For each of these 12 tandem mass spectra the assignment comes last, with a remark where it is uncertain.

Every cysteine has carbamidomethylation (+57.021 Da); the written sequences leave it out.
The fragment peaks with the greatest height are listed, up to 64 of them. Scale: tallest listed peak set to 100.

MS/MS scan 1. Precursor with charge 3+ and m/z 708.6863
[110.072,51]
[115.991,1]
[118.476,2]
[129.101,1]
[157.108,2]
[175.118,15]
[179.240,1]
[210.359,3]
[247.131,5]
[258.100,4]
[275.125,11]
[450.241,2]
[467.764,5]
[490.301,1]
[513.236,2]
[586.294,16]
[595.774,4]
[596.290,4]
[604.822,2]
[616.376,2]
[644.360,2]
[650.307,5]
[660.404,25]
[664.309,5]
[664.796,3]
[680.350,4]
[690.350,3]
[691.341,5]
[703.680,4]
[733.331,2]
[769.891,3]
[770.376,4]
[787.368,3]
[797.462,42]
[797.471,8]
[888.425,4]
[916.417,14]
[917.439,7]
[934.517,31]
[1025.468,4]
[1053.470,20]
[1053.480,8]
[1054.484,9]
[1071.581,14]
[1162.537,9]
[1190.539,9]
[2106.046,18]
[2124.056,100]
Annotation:
- y1+, 175.118
- y4+, 490.301
- y6+, 660.404
- y7+, 797.462
- y8+, 934.517
- y8++, 467.764
- y9+, 1071.581
- y10++, 604.822
- y13++, 769.891
- b5+, 586.294
- b7+, 787.368
- b8+, 916.417
- b9+, 1053.470
- b10+, 1190.539
- b10++, 595.774
- b11++, 664.309
- y1-H2O+, 157.108
- a10+, 1162.537
- precursor+, 2124.056
- internal HH-CO, 247.131
- internal HH, 275.125
- immonium H, 110.072
Sequence: RSNIDSNEHHHHGITTIR
Certainty: 99%
Mods: none
Theoretical neutral mass: 2123.0369 Da
Explained intensity: 77%
Order not fixed by the main ion series: R1-D5, S6-N7, G13-I14, T15-I17

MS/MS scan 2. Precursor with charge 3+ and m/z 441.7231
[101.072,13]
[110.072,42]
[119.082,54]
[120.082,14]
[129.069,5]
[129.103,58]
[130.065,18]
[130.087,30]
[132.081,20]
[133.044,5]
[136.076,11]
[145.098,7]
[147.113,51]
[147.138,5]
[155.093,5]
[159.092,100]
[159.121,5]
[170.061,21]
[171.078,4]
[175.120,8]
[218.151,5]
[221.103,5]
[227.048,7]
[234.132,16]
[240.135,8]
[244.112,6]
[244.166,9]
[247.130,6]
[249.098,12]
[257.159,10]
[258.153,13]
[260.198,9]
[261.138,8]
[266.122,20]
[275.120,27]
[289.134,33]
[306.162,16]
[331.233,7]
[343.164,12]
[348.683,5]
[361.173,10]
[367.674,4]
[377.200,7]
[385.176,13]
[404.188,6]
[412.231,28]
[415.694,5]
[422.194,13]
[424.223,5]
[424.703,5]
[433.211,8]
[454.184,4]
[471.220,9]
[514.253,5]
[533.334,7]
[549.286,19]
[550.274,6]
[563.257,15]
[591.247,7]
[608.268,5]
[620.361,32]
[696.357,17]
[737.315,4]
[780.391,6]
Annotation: none made
Sequence: no peptide assigned

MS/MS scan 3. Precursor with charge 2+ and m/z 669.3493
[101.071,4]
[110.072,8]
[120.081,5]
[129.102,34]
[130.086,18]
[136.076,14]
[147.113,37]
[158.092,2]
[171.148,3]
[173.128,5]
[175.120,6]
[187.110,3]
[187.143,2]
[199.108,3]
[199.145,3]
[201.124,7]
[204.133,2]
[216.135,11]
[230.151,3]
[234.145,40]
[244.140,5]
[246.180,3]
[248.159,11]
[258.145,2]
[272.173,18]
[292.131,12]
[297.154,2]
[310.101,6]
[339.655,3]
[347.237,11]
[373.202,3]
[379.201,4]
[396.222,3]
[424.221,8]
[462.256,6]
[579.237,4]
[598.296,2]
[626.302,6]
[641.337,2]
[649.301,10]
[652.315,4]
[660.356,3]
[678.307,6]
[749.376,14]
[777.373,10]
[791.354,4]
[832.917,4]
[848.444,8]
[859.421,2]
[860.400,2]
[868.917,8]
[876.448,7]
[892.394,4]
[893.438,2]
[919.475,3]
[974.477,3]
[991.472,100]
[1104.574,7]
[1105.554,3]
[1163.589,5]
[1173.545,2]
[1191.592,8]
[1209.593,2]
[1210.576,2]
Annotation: none made
Sequence: no reliable match

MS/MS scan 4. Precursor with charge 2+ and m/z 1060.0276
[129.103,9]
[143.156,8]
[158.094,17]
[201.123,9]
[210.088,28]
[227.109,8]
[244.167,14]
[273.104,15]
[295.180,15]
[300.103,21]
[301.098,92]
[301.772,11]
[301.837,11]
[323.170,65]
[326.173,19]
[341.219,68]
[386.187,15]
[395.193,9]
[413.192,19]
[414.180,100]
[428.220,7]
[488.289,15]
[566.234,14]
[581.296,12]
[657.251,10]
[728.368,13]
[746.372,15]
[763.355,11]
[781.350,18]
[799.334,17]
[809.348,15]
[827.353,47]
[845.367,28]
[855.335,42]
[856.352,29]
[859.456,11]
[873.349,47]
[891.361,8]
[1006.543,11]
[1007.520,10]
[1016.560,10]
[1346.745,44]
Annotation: none made
Sequence: unidentified

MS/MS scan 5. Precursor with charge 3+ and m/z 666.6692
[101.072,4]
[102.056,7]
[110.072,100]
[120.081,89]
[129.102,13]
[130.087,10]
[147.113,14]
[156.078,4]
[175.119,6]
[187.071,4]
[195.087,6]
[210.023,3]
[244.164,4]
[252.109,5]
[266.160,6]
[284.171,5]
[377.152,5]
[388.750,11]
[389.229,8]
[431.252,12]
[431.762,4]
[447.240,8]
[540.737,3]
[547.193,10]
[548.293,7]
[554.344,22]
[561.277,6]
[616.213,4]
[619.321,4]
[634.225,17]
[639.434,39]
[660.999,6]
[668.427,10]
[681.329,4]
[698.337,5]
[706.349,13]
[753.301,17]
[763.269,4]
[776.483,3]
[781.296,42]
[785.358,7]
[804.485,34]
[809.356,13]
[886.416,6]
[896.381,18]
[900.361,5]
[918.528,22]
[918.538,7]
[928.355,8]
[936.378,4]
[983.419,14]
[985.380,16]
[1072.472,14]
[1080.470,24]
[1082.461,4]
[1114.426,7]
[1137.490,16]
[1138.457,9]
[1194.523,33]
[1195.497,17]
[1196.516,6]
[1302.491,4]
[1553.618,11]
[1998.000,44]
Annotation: none made
Sequence: unidentified

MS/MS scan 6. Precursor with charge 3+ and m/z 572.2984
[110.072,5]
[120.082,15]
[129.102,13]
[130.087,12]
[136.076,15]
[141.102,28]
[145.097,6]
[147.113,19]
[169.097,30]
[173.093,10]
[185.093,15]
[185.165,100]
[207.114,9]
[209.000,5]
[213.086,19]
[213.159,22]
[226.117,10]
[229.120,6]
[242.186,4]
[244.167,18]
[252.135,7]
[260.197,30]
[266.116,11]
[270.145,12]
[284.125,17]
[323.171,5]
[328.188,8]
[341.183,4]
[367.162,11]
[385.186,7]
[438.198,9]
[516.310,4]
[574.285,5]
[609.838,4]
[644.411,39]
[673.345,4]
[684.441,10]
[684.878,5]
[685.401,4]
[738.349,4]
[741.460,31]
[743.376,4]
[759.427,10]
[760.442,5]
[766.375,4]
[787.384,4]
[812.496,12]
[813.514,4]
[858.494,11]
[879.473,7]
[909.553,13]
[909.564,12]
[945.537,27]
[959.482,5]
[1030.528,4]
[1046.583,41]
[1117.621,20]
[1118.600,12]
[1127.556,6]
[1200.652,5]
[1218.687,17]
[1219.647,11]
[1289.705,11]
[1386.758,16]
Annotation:
- y1+, 147.113
- y2+, 244.167
- y5+, 574.285
- y6+, 673.345
- b6+, 766.375
- b7+, 879.473
- y1-H2O+, 129.102
- y1-NH3+, 130.087
- y3-H2O+, 341.183
- a2+, 207.114
- immonium F, 120.082
- immonium Y, 136.076
Sequence: AYLRDFIYVSQDPK
Certainty: 80%

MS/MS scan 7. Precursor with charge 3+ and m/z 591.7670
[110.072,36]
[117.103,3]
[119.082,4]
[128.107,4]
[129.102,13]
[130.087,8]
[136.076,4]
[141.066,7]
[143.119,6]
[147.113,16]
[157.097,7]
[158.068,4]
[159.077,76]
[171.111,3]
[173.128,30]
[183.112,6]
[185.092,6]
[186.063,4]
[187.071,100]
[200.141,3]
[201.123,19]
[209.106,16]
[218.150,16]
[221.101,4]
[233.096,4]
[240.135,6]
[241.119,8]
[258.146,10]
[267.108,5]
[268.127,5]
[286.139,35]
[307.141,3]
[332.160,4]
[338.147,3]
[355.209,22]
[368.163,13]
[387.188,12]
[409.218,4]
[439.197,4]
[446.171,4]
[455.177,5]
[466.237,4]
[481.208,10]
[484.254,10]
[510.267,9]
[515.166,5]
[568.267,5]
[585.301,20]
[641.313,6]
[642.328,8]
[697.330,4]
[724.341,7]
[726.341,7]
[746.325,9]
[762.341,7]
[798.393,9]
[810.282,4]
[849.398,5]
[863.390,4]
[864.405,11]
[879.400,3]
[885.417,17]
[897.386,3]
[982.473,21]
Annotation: none made
Sequence: unknown

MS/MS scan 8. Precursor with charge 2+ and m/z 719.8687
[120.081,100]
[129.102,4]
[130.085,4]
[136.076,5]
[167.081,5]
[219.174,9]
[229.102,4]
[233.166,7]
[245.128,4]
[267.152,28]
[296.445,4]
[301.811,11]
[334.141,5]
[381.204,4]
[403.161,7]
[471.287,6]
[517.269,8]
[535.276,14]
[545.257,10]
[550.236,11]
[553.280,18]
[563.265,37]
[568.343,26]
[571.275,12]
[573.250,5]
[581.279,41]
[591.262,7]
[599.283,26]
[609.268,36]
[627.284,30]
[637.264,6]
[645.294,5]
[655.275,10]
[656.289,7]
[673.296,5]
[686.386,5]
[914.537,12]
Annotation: none made
Sequence: none found

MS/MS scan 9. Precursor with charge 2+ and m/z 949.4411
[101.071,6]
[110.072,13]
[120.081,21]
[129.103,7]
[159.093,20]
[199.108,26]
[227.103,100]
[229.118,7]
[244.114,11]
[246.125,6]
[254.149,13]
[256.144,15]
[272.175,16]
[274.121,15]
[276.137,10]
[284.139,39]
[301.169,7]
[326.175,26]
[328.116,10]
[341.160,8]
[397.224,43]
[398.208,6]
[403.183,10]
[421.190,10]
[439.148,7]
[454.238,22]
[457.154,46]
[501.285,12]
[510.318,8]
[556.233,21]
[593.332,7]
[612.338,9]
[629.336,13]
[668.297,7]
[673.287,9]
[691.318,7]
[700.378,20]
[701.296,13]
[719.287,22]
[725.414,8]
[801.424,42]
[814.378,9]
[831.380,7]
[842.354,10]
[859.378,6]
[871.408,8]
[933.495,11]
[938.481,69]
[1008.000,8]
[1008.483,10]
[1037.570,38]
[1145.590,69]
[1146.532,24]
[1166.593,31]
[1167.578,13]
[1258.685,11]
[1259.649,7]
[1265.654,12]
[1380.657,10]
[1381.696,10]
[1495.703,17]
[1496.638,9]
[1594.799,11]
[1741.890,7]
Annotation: none made
Sequence: unidentified

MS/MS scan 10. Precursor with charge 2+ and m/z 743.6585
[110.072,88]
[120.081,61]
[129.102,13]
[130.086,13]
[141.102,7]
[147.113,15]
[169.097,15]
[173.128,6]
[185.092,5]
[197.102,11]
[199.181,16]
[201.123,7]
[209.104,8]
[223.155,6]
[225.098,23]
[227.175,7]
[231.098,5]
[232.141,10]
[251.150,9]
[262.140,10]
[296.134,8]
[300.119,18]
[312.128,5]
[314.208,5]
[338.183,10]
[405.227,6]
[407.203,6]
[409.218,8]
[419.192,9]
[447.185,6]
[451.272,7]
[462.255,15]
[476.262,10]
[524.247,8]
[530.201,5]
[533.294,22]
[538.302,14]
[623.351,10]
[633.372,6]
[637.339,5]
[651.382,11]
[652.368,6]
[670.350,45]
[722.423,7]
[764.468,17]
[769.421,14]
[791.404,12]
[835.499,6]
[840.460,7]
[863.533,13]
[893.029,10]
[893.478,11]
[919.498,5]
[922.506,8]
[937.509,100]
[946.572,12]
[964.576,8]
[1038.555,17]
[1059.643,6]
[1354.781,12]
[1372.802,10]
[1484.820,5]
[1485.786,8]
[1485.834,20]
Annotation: none made
Sequence: no peptide assigned

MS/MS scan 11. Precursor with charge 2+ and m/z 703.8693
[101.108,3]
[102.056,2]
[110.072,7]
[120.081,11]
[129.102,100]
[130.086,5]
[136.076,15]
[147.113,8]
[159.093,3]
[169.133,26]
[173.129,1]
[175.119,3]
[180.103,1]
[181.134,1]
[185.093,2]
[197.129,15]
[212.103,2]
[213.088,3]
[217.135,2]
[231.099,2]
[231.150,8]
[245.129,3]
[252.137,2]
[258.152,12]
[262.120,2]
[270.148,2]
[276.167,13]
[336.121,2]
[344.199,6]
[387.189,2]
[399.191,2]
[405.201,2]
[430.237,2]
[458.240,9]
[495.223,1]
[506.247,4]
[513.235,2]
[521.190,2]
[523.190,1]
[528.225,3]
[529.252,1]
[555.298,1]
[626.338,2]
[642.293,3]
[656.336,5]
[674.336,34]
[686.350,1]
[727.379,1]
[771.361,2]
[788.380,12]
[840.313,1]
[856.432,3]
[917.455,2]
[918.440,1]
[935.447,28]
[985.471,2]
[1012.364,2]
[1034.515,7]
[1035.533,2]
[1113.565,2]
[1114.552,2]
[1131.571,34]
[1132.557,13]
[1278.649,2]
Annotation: none made
Sequence: unknown

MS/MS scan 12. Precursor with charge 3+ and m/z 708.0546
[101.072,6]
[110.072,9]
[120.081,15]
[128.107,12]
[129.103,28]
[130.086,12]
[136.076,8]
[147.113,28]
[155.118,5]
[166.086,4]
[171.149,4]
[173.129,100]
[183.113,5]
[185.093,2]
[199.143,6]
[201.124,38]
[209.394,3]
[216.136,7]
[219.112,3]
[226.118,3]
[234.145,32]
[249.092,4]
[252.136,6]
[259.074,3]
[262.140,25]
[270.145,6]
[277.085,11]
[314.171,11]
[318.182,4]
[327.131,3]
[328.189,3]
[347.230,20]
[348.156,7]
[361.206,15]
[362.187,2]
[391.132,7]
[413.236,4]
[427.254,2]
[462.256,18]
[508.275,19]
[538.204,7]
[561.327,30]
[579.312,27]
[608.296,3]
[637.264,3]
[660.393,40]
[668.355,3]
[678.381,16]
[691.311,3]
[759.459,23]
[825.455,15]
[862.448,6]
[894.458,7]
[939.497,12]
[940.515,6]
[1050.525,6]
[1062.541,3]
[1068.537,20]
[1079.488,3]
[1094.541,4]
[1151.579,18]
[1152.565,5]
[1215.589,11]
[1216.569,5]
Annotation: none made
Sequence: no peptide assigned

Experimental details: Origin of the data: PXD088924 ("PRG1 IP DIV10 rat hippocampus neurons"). Taxonomy: Rattus norvegicus. Proteolysis: trypsin. The peptides were measured on Q Exactive HF-X. The peak lists were processed by MaxQuant, which moves fragments of known charge to their 1+ m/z.